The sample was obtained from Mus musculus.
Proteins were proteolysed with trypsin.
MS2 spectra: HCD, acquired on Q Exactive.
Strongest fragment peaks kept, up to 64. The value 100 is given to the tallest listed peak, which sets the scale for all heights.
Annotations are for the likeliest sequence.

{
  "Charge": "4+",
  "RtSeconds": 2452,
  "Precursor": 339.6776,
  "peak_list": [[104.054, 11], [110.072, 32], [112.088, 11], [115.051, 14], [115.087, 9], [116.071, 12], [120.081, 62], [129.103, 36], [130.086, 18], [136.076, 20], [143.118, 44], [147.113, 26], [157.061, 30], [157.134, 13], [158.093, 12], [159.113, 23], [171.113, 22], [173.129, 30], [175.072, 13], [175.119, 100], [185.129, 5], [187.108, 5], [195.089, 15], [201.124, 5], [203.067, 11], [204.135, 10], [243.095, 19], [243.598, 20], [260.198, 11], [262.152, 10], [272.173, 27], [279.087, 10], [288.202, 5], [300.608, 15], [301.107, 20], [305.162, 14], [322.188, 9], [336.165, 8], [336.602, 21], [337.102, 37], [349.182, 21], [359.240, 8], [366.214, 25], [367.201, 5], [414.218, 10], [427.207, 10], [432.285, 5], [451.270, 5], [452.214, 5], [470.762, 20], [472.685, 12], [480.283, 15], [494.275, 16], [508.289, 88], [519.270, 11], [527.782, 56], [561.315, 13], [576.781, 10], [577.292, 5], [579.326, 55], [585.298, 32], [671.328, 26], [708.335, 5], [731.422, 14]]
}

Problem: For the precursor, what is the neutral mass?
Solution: The expression (m/z − 1.00728) × 4 evaluates to 1354.681 Da.

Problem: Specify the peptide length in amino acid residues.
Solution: 11 residues long.

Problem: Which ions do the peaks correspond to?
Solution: y1 at 175.119; y3 at 427.207; y5 at 671.328; y5(2+) at 336.165; y6(2+) at 414.218; y7(2+) at 470.762; y8(2+) at 527.782; y9(2+) at 585.298; b2 at 187.108; y1-NH3 at 158.093; y8-NH3(2+) at 519.270; y9-NH3(2+) at 576.781; a2 at 159.113; H immonium at 110.072; R-NH3 immonium at 112.088; F immonium at 120.081

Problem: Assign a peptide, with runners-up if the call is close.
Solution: VSDNLRPFHDR
ID confidence: 99%